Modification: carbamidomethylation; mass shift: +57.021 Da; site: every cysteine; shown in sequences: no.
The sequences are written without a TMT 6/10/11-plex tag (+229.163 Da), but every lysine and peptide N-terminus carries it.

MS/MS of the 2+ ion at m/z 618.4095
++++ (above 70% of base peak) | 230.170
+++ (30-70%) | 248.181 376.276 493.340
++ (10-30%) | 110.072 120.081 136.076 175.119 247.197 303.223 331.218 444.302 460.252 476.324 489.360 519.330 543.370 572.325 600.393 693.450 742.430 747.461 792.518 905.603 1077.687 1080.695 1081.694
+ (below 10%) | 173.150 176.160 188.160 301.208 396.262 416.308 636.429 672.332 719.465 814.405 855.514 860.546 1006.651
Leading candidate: TLVGFLK [99%]
Modified residues: only the fixed ones | Precursor error: -0.8 ppm | Explained intensity: 51% | Bonds covered: 6 of 6 | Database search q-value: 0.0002 | Protein's organism: Synechococcus elongatus | Order not shown by the fragments: none
Explained peaks:
* 230.170 = intact tag
* 376.276 = y1
* 693.450 = y4
* 331.218 = b1
* 444.302 = b2
* 120.081 = imm F
* 792.518 = y5
* 747.461 = b5
* 543.370 = b3
* 905.603 = y6
* 600.393 = b4
* 489.360 = y2
* 303.223 = a1
* 416.308 = a2
* 719.465 = a5
* 636.429 = y3
* 860.546 = b6
Probable co-eluting peptide: AAAELGLAIAAPDTSPR (3+, m/z 618.35): y1 175.119, y4 460.252, b4 572.325, y6 672.332, b6 742.430, y8 814.405, b7 855.514

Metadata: Source species: Synechococcus elongatus PCC 7942 = FACHB-805. The sample: strain: PCC 7942; method: TMT labelling, nanoLC-MS/MS Q Exactive HF-X, HCD DDA; mixed conditions: uninduced, 2 h induced, 4 h induced degron system (3 replicates each). The proteins underwent trypsin digestion.